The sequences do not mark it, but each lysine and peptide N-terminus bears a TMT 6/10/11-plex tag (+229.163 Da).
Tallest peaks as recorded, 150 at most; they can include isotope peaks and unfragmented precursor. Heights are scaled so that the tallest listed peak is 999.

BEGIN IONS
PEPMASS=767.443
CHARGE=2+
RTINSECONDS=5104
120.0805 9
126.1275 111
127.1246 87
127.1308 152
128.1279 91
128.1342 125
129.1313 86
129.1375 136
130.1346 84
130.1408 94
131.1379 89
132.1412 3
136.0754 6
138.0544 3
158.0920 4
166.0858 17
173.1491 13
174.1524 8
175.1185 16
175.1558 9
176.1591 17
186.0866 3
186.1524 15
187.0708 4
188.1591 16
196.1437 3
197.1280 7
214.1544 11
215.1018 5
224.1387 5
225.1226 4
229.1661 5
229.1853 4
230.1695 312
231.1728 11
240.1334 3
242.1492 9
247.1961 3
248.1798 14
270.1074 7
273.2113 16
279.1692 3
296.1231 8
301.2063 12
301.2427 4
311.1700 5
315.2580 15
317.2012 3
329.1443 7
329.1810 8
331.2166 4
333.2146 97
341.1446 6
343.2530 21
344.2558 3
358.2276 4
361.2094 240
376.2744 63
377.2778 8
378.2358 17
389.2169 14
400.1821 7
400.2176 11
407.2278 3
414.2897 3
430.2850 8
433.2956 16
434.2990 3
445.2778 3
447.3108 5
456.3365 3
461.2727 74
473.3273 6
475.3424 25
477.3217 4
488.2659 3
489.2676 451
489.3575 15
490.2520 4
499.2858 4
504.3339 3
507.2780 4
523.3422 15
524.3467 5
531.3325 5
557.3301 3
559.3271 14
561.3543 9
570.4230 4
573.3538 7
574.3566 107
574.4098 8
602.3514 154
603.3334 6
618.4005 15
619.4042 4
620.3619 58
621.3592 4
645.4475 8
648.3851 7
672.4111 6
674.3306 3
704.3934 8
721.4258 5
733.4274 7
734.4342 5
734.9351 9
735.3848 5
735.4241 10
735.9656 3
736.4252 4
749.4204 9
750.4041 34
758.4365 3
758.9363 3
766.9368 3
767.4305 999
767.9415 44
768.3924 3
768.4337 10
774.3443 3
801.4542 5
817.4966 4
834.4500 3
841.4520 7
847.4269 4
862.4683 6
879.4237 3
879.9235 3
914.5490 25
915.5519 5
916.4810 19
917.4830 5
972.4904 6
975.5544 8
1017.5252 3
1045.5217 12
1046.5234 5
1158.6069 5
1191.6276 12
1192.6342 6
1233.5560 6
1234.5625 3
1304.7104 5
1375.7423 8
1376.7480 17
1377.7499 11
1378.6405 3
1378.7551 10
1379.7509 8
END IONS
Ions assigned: reporter 126.1275; reporter 127.1246; reporter 127.1308; reporter 128.1279; reporter 128.1342; reporter 129.1313; reporter 129.1375; reporter 130.1346; reporter 130.1408; reporter 131.1379; reporter isotope 132.1412; intact tag 230.1695; intact tag isotope 231.1728; a1 315.2580; b1 343.2530; b1 isotope 344.2558; y1 376.2744; y1 isotope 377.2778; b2 430.2850; y2 489.3575; a3 531.3325; b3 559.3271; y3 618.4005; y3 isotope 619.4042; b4 672.4111; y4 733.4274; y4 isotope 734.4342; precursor-H2O++ 758.4365; precursor-H2O++ isotope 758.9363; b5 801.4542; y5 862.4683; b6 916.4810; b6 isotope 917.4830; y6 975.5544; a7 1017.5252; b7 1045.5217; b7 isotope 1046.5234; b8 1158.6069; y8 1191.6276; y8 isotope 1192.6342
Candidate sequences:
1) ISELEDELK | highly likely
Modified residues: only the fixed ones; Chemical formula: C62[13C]8H118N12[15N]2O23; Explained intensity: 36%; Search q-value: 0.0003; Organism: Drosophila melanogaster

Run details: Organism(s): Drosophila melanogaster. The sample: run type: fraction series; strain: w1118; material: thorax (skeletal muscle), male; mixed conditions: age 1 week and 8 weeks; fraction: 4. The digestion used trypsin. The spectra come from Orbitrap Fusion, and fragmentation was by HCD.